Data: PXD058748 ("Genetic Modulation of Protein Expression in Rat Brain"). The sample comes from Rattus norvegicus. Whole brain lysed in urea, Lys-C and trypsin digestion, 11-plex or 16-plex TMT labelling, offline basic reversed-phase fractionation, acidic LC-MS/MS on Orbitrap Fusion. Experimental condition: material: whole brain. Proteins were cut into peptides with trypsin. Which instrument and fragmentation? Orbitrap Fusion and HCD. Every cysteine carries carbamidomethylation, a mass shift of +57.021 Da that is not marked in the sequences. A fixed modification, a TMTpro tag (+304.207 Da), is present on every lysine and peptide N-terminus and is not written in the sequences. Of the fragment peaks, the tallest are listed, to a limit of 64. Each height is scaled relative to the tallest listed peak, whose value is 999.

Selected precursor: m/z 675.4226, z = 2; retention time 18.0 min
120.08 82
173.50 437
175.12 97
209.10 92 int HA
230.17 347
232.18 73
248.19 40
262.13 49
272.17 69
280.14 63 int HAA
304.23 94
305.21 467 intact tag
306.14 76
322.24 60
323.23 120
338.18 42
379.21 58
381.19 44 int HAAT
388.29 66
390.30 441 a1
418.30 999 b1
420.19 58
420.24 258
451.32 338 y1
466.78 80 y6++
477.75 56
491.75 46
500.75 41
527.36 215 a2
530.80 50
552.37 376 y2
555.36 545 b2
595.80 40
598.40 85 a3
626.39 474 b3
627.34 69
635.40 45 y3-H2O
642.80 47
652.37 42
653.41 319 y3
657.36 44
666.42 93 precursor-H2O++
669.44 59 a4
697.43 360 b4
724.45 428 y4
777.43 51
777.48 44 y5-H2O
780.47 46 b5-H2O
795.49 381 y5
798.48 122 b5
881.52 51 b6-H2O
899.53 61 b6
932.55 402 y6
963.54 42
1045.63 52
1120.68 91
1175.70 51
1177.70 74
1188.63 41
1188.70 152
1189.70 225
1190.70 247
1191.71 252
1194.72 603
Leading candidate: LHAATTK (prob. 98%)
Theoretical neutral mass: 1348.8324 Da | Precursor error: -1.3 ppm | Explained intensity: 60% | Bonds covered: 6 of 6 | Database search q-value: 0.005 | From protein: V-type proton ATPase subunit C 1 (Atp6v1c1, Q5FVI6) | Residues whose order the peaks leave open: none